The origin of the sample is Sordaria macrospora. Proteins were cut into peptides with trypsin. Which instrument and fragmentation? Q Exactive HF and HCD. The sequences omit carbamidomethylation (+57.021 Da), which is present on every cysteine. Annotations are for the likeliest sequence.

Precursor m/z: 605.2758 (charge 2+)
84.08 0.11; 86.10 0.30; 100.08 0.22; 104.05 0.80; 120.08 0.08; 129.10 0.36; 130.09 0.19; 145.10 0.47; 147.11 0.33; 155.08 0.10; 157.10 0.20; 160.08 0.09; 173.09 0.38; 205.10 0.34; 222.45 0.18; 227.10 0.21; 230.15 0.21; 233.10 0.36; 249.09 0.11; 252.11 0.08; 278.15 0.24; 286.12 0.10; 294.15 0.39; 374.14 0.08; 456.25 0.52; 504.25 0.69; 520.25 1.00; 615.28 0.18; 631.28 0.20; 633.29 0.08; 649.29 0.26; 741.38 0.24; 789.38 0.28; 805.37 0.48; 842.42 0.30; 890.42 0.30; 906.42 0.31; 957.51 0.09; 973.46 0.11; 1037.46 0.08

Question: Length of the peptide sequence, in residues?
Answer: Residues: 11.

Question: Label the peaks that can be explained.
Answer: 147.11 (y1 +K), 294.15 (y2 +M[Oxidation]), 520.25 (y4 +PE), 649.29 (y5 +E), 805.37 (y7 +GV), 906.42 (y8 +T), 1037.46 (y9 +M), 173.09 (b2 +AT), 129.10 (y1-H2O), 130.09 (y1-NH3), 230.15 (y2-CH4SO), 456.25 (y4-CH4SO), 631.28 (y5-H2O), 741.38 (y7-CH4SO), 842.42 (y8-CH4SO), 155.08 (b2-H2O), 286.12 (b3-H2O), 145.10 (a2), 157.10 (internal GV), 205.10 (internal TM-CO), 227.10 (internal EP), 233.10 (internal TM), 374.14 (internal PEM[Oxidation]), 84.08 (imm. K-NH3), 104.05 (imm. M)

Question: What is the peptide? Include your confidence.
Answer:
  ATMTGVEPEM[Oxidation]K	0.85
  ATM[Oxidation]TGVEPEMK	0.05
Localization is not certain.

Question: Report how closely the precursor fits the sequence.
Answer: The error is -3.9 ppm, given a calculated m/z of 605.2781.